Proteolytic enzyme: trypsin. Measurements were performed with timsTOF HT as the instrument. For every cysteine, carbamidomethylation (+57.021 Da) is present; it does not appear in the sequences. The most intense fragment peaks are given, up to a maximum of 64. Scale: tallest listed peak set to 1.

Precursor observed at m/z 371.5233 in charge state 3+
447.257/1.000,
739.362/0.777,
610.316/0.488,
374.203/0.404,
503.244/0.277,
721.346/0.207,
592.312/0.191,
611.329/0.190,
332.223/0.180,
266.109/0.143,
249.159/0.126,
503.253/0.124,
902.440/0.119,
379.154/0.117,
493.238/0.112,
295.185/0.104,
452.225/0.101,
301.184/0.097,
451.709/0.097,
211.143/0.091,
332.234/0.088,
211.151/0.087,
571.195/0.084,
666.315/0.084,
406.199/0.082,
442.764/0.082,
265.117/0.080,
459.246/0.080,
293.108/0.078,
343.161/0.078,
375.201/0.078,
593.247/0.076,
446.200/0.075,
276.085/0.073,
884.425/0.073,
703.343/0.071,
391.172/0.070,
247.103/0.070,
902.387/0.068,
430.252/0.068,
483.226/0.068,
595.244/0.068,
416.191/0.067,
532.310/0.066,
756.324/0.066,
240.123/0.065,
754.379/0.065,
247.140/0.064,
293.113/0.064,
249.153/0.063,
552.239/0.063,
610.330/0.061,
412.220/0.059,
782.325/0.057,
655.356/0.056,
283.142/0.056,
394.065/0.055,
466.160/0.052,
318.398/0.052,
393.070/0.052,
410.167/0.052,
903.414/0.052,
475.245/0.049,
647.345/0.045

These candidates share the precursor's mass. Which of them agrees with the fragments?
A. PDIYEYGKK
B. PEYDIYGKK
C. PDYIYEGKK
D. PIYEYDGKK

D (PIYEYDGKK). b and y ions that find a matching peak: 1 for A, 1 for B, 1 for C and 10 for D.

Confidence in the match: high
Fragment matches: 447.257 (y4); 739.362 (y6); 610.316 (y5); 374.203 (b3); 721.346 (y6-H2O); 592.312 (y5-H2O); 503.253 (b4); 902.440 (y7); 451.709 (y7++); 211.143 (b2); 332.234 (y3); 666.315 (b5); 406.199 (internal IYE); 265.117 (internal YE-CO); 884.425 (y7-H2O); 293.113 (internal YE)